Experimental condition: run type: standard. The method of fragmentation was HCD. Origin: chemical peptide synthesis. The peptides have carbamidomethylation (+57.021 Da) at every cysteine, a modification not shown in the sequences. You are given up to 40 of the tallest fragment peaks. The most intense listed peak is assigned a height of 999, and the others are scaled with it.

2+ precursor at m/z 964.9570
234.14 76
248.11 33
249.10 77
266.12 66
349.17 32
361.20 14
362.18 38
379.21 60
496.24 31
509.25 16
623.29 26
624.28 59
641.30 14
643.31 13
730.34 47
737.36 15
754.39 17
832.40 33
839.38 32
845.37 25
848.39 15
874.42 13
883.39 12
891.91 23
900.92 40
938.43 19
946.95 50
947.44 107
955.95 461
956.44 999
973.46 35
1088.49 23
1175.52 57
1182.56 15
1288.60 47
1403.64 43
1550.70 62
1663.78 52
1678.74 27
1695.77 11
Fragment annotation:
234.14,y2 +SK
349.17,y3 +D
496.24,y4 +F
643.31,y5 +F
730.34,y6 +S
845.37,y7 +D
973.46,y8 +K
1088.49,y9 +D
1175.52,y10 +S
1288.60,y11 +L
1403.64,y12 +D
1550.70,y13 +F
1663.78,y14 +L
832.40,y14^2
900.92,y15^2 +H
266.12,b2 +QH
379.21,b3 +L
641.30,b5 +FD
754.39,b6 +L
956.44,b8 +SD
1695.77,b14
848.39,b14^2
891.91,b15^2 +S
248.11,b2-H2O
249.10,b2-NH3
361.20,b3-H2O
362.18,b3-NH3
509.25,b4-NH3
623.29,b5-H2O
624.28,b5-NH3
737.36,b6-NH3
938.43,b8-H2O
1678.74,b14-NH3
839.38,b14-H2O^2
883.39,b15-NH3^2
955.95,precursor-H2O^2
Proposed peptide: QHLFDLSDKDSFFDSK
Assignment confidence: very high, 99%
Other contenders: n/a
Modifications: none; Precursor error: +2.2 ppm; Explained intensity: 93%; Neutral mass: 1927.899 Da